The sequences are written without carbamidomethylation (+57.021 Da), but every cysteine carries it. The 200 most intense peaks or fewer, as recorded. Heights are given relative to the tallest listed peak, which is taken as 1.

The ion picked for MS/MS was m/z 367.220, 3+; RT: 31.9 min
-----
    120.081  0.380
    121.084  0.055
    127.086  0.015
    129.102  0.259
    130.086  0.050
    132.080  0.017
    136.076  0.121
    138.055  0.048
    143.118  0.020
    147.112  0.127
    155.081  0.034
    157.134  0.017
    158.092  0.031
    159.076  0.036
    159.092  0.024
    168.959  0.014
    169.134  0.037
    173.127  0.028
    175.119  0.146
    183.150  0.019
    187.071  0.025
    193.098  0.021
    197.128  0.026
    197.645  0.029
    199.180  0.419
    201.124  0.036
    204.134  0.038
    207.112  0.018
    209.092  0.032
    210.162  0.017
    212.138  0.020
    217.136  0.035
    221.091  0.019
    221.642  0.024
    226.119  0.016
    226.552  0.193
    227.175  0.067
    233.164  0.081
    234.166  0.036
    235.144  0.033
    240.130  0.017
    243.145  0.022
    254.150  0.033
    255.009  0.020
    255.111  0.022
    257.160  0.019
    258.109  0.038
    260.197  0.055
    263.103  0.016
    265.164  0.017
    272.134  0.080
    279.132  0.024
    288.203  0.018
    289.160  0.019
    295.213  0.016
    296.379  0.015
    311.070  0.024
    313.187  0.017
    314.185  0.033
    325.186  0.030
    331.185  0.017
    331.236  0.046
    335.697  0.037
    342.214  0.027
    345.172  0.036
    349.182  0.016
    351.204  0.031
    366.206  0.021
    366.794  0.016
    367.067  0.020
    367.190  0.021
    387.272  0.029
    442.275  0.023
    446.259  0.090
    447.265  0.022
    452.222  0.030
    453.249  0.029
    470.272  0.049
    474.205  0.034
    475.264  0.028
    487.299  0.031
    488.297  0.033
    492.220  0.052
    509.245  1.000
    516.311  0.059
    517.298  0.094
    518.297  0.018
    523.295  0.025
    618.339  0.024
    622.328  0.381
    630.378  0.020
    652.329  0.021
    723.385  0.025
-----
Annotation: y1 at 147.112, y2 at 260.197, y3 at 331.236, y4 at 446.259, y5 at 517.298, y6 at 630.378, b2 at 243.145, b3 at 342.214, b4 at 470.272, y1-H2O at 129.102, y1-NH3 at 130.086, b2-NH3 at 226.119, b3-NH3 at 325.186, b4-NH3 at 453.249, a4 at 442.275, y4+i at 447.265, y5+i at 518.297
Assignment: NKVQLADALK [highly likely, 90%]
PTMs: none | Monoisotopic mass: 1098.6397 Da | Explained intensity: 17% | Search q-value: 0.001 | Protein match: phosphoribosylamine--glycine ligase (CBS1_07395, A0ABX5QSS5) | Taxon: Fervidobacterium changbaicum | Measured neutral mass: 1098.638 Da | Residues the ladder does not order: N1-K2

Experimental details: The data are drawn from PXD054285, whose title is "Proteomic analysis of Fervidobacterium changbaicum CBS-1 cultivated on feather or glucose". The material is from Fervidobacterium changbaicum. Recorded for this sample: strain: CBS-1; genome: CP026721. The proteins underwent trypsin digestion. Instrument used: Orbitrap Exploris 480.